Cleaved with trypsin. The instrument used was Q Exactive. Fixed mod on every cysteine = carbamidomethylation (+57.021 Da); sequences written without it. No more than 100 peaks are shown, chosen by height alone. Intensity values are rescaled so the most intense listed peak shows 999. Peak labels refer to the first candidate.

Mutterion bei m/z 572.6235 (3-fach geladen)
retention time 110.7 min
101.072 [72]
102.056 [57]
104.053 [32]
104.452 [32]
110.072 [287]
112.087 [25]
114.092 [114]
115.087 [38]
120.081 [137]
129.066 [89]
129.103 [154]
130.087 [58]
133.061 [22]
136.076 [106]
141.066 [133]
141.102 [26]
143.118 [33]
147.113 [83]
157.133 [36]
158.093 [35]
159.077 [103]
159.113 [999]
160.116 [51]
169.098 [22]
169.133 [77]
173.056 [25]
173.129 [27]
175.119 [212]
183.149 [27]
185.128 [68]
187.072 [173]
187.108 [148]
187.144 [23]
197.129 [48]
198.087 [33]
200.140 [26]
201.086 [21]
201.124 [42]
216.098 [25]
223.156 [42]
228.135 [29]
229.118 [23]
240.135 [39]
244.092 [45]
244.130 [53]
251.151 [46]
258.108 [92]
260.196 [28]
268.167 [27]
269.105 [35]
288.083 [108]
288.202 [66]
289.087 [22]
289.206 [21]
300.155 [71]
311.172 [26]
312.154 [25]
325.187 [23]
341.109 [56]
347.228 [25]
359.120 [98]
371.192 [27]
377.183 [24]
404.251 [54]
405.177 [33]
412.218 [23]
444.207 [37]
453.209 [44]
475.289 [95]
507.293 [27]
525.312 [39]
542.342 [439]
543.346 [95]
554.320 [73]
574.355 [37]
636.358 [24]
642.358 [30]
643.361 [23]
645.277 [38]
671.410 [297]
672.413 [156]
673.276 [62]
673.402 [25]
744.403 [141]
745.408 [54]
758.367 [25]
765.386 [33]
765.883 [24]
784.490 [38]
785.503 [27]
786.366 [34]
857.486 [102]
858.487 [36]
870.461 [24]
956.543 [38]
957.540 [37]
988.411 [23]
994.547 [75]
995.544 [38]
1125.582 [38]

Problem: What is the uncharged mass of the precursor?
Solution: Computed: 1714.849 Da. Method: (m/z − 1.00728) × 3.

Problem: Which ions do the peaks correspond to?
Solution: 101.072 int GA-28, 102.056 Imm-E, 104.053 Imm-M, 110.072 Imm-H, 112.087 Imm-R-17, 120.081 Imm-F, 129.066 int GA, 158.093 y1-17, 159.113 a2, 160.116 a2 13C, 169.098 b2-18, 173.129 int IS-28, 175.119 y1, 187.108 b2, 200.140 int AK, 201.086 int AE, 201.124 int IS, 223.156 int HI-28, 228.135 int VGA, 240.135 int PAA, 244.130 b3, 251.151 int HI, 258.108 int GAE, 269.105 int MH, 405.177 int GAEF, 444.207 b5, 453.209 int HISD, 525.312 y5-17, 542.342 y5, 543.346 y5 13C, 744.403 y7, 745.408 y7 13C, 765.386 y14^2+, 765.883 y14^2+ 13C, 857.486 y8, 858.487 y8 13C, 994.547 y9, 995.544 y9 13C, 1125.582 y10

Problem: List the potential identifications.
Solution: SVGAEFMHISDPAAKR
Reliability: 0.99

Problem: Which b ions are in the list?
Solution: b2, b3 and b5.

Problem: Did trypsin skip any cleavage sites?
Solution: After K15; 1 in total.